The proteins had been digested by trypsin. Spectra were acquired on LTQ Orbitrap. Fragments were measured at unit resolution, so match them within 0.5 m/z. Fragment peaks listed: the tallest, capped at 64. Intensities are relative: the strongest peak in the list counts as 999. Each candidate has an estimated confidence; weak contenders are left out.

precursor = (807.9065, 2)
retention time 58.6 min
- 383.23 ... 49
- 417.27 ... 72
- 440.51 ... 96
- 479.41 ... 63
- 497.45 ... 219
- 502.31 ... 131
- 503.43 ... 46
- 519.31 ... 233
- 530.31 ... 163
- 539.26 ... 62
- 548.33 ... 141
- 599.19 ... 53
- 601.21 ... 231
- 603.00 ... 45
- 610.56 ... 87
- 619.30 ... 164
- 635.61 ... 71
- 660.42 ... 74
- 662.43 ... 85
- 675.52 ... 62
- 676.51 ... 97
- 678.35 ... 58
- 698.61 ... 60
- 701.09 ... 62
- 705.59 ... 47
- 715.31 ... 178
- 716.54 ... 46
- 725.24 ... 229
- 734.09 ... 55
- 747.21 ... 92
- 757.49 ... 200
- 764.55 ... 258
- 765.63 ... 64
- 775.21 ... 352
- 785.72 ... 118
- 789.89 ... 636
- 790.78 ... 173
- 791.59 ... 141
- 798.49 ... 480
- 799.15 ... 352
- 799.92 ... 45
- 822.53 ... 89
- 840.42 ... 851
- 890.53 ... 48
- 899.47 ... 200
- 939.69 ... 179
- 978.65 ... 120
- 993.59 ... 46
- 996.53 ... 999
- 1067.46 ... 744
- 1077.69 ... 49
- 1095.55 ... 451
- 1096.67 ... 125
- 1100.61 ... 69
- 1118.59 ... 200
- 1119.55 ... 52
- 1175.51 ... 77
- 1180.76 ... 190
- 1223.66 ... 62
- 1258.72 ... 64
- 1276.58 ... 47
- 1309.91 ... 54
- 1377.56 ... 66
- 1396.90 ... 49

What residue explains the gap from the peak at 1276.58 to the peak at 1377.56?
That is a gap of 100.98, so it matches threonine (T) (residue mass 101.05).

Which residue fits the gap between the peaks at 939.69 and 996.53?
The separation is 56.84, consistent with glycine (G) at residue mass 57.02.

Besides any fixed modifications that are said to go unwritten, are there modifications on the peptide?
Yes; a heavy SILAC label on R16.

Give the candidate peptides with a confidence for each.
{"FASEIAGVDDLGTTGR[Label:13C(6)]": "99%"}

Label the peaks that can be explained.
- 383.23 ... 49 ?
- 417.27 ... 72 b4-H2O
- 440.51 ... 96 y4
- 479.41 ... 63 y5-H2O
- 497.45 ... 219 y5
- 502.31 ... 131 ?
- 503.43 ... 46 ?
- 519.31 ... 233 ?
- 530.31 ... 163 b5-H2O
- 539.26 ... 62 ?
- 548.33 ... 141 b5
- 599.19 ... 53 ?
- 601.21 ... 231 b6-H2O
- 603.00 ... 45 ?
- 610.56 ... 87 y6
- 619.30 ... 164 b6
- 635.61 ... 71 ?
- 660.42 ... 74 ?
- 662.43 ... 85 ?
- 675.52 ... 62 ?
- 676.51 ... 97 b7
- 678.35 ... 58 ?
- 698.61 ... 60 ?
- 701.09 ... 62 ?
- 705.59 ... 47 ?
- 715.31 ... 178 ?
- 716.54 ... 46 ?
- 725.24 ... 229 y7
- 734.09 ... 55 ?
- 747.21 ... 92 ?
- 757.49 ... 200 b8-H2O
- 764.55 ... 258 ?
- 765.63 ... 64 ?
- 775.21 ... 352 b8
- 785.72 ... 118 ?
- 789.89 ... 636 ?
- 790.78 ... 173 ?
- 791.59 ... 141 ?
- 798.49 ... 480 p-H2O++
- 799.15 ... 352 ?
- 799.92 ... 45 ?
- 822.53 ... 89 ?
- 840.42 ... 851 y8
- 890.53 ... 48 b9
- 899.47 ... 200 ?
- 939.69 ... 179 y9
- 978.65 ... 120 ?
- 993.59 ... 46 ?
- 996.53 ... 999 y10
- 1067.46 ... 744 y11
- 1077.69 ... 49 ?
- 1095.55 ... 451 ?
- 1096.67 ... 125 ?
- 1100.61 ... 69 b11-H2O
- 1118.59 ... 200 b11
- 1119.55 ... 52 b11 M+1
- 1175.51 ... 77 b12
- 1180.76 ... 190 y12
- 1223.66 ... 62 ?
- 1258.72 ... 64 b13-H2O
- 1276.58 ... 47 b13
- 1309.91 ... 54 ?
- 1377.56 ... 66 b14
- 1396.90 ... 49 y14

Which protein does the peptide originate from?
NADH-ubiquinone oxidoreductase 75 kDa subunit, mitochondrial (Ndufs1, Q91VD9), residues 185 to 200.